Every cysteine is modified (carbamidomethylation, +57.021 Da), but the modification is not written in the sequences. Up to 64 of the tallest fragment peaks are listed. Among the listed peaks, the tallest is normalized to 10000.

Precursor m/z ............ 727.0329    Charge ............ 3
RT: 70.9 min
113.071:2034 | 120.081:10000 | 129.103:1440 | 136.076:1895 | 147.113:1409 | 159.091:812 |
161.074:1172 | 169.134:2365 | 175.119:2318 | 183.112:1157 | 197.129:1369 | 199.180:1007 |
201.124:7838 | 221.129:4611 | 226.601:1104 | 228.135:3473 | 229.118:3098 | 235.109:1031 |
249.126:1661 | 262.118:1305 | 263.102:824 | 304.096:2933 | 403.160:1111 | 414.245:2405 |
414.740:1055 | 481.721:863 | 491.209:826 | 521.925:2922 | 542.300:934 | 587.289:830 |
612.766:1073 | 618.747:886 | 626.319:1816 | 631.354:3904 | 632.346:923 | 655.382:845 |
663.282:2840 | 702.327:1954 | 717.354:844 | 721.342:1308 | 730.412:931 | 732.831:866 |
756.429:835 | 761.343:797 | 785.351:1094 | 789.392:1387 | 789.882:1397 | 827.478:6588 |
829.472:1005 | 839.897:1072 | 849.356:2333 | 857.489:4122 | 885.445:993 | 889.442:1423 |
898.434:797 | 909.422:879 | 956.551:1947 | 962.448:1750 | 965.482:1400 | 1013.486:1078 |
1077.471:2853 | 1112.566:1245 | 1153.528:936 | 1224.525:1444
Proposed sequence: GAVFNLLLDDGWDKEVMEK, 60%; else anything else, 40%
Observed mass: 2178.077 Da
Peak identities:
| m/z | ion |
|---|---|
| 120.08 | imm. F |
| 129.10 | y1-H2O |
| 147.11 | y1 |
| 159.09 | imm. W |
| 228.14 | b3 |
| 721.34 | p-NH3^3+ |
| 732.83 | y12^2+ |
| 789.39 | y13^2+ |

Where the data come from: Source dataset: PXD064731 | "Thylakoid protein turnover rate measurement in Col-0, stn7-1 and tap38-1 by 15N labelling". organism=Arabidopsis thaliana. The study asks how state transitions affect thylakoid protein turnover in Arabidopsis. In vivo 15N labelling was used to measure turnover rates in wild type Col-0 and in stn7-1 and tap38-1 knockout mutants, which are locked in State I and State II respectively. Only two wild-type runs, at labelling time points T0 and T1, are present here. Recorded for this sample: strain: Col-0; genotype: wild type; treatment: 15N metabolic labelling. Cleavage enzyme: trypsin. Instrument = Orbitrap Exploris 240; fragmentation = HCD.